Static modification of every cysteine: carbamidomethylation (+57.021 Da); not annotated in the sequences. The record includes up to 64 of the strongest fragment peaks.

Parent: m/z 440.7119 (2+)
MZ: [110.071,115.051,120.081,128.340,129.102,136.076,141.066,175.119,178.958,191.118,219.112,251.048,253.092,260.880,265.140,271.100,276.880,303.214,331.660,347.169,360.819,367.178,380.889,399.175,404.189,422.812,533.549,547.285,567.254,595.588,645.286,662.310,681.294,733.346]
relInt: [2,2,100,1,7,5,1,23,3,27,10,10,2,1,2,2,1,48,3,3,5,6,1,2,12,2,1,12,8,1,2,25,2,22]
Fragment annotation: {"y1": 175.119, "y2": 303.214, "y4": 547.285, "y5": 662.310, "y5 2+": 331.660, "y6": 733.346, "y6 2+": 367.178, "b2": 219.112, "y4-H2O 2+": 265.140, "y5-NH3": 645.286, "a2": 191.118, "imm(F)": 120.081}
Sequence: FADEDKR
Match probability: 95%
PTMs: none | Elemental formula: C37H57N11O14 | Mass error: +0.7 ppm | Bonds covered: 5 of 6 | Neutral mass: 879.409 Da | Residues whose order the peaks leave open: E4-D5

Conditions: The study's record names Spodoptera frugiperda and Trichoplusia ni. Proteins were proteolysed with trypsin. These are deconvoluted peaks, so an ion of higher charge, the precursor included, can appear at its 1+ m/z.